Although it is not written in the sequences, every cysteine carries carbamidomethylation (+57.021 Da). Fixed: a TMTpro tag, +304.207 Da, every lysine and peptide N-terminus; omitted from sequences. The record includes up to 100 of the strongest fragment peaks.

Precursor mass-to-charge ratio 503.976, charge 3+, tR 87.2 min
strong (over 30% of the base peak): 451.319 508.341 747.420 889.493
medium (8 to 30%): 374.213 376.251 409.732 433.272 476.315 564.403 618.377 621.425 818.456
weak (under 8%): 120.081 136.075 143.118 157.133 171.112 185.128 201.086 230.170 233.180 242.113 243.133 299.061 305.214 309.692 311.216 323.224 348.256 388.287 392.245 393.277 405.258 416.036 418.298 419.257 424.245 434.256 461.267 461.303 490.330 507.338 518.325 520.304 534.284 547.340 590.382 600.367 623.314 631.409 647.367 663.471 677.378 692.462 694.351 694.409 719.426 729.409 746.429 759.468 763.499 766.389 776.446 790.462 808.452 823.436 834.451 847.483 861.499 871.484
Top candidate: AELEAALGK (prob. 0.99)
Formula: C55[13C]14H118N12[15N]4O20
Calculated mass: 1508.9059 Da
Explained intensity: 64%
Bond coverage: 7 of 8
Measured neutral mass: 1508.906 Da
Residues the ladder does not order: E2-L3
Marked peaks: y1 451.32; y2 508.34; y3 621.43; y3++ 311.22; y4 692.46; y5 763.50; b1 376.25; b3 618.38; b4 747.42; b5 818.46; b6 889.49; y2-H2O 490.33; b3-H2O 600.37; b4-H2O 729.41; b6-H2O 871.48; a1 348.26; a3 590.38; a4 719.43; a5 790.46; a6 861.50; int LG-CO 143.12; int AL-CO 157.13; int LG 171.11; int AL 185.13; int EA 201.09; int EL 243.13; tag ion 305.21

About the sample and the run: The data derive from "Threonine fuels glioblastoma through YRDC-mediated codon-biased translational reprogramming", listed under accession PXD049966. The sample originates from Homo sapiens. Experimental condition: strain: GSC456; material: glioblastoma stem cells; health: glioblastoma; fraction: 04. Peptides were generated by digestion with trypsin. Peptides were fragmented with HCD and the spectra were recorded on Orbitrap Fusion Lumos.